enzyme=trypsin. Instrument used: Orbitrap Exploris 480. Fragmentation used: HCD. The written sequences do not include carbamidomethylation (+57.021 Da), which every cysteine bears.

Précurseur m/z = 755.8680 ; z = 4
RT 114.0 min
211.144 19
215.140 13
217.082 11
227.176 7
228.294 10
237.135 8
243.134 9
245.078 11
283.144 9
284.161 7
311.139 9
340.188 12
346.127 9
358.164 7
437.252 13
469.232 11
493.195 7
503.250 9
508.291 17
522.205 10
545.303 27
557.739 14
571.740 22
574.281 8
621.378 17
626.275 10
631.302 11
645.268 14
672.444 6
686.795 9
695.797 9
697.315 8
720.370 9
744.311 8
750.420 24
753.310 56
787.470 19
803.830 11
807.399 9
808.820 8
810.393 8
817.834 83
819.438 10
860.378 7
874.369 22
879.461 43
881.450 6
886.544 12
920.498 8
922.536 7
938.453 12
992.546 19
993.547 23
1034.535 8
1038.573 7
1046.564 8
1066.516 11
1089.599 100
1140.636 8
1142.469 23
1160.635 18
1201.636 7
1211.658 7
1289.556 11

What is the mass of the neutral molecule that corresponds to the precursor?
3019.443 Da, calculated as (m/z − 1.00728) × 4.

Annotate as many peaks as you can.
211.144,int. PL
215.140,int. EL-CO
217.082,int. ES
227.176,int. LL
243.134,int. EL
245.078,int. DE
340.188,int. PLE
346.127,int. TDE
358.164,int. DEL
437.252,y3+
469.232,int. PLEE
493.195,int. FTDE
508.291,y4+
522.205,b9++
545.303,y9++
571.740,b10++
621.378,y5+
645.268,b11++
686.795,b12-H2O++
695.797,b12++
744.311,b13-H2O++
750.420,y6+
753.310,b13++
808.820,b14-H2O++
817.834,b14++
874.369,b15++
879.461,y7+
992.546,y8+
993.547,y8+ 13C
1089.599,y9+
1142.469,b10+
1160.635,y10+
1289.556,b11+

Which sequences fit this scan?
AESTHHYCGVFTDELLAPLEELAYVR
Estimated confidence: 99%
Other candidates: -

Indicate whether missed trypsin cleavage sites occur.
Missed sites: 0.

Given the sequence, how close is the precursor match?
Taking 755.8669 as the calculated m/z, the error equals +1.4 ppm.

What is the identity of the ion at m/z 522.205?
That's b9++ at m/z 522.205, in other words the first 9 residues (AESTHHYCG), charge 2+.